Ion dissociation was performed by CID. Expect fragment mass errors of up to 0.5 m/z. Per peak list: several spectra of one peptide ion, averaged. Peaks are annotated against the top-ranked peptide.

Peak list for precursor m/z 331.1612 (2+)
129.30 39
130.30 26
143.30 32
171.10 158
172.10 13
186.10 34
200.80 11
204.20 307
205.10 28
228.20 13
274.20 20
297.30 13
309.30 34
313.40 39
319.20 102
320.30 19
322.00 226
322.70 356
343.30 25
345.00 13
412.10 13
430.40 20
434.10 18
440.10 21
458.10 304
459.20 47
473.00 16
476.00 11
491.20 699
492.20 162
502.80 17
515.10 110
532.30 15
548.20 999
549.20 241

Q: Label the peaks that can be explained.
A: a2 at 143.30, b2 at 171.10, y2-H2O at 186.10, y2 at 204.20, y3 at 319.20, parent-H2O++ at 322.00, b4 at 343.30, b5-H2O at 440.10, b5 at 458.10, b5 13C at 459.20, y5 at 491.20, y5 13C at 492.20, b6 at 515.10, y6 at 548.20, y6 13C at 549.20

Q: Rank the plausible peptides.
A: LGGDDGK
Chance of being right: 0.99

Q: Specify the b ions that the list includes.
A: b2, b4, b5 and b6.

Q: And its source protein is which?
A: Flagellin (fliC, P04949), residues 361 to 367.

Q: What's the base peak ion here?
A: What appears at m/z 548.20 is y6, namely the last 6 residues (GGDDGK), charge 1+.

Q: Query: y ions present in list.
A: y2, y3, y5 and y6.